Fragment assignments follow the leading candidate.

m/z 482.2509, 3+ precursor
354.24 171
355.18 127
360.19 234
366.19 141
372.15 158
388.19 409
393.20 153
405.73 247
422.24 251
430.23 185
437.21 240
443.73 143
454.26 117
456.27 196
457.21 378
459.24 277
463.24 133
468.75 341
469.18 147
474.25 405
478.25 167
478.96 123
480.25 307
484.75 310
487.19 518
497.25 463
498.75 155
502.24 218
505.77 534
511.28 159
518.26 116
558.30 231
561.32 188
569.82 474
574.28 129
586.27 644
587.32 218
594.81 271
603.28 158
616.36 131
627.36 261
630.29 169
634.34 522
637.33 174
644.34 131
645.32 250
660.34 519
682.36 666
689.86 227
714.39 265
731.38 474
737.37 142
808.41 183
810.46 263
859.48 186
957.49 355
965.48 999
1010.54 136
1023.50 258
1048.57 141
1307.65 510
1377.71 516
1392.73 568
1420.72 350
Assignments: {"y3": 422.24, "y5": 660.34, "y6": 731.38, "y6++": 366.19, "y7": 859.48, "y11": 1307.65, "b4": 487.19, "b5": 586.27, "b7++": 393.20, "b8++": 443.73, "b9": 1023.50, "b4-H2O": 469.18}
Possible peptides: {"HDSFVKATHFQK": "high, 99%"}
PTMs: none
Chemical formula: C66H97N19O18
Monoisotopic mass: 1443.7259 Da
Mass error: +3.4 ppm
Matched intensity: 22%
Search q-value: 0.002
Source protein: Protein S100 (Cadr_000024812, A0A5N4CPZ2)
Precursor neutral mass: 1443.731 Da
Order not fixed by the main ion series: D2-F4, F10-K12

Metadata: The sample originates from Camelus dromedarius. The sample: run type: fraction series; material: supraoptic nucleus; setting: winter; extract: aqueous 2,5-dihydroxybenzoic acid extract, C18 HPLC fraction. Undigested sample; no protease applied. MS/MS acquired on impact HD.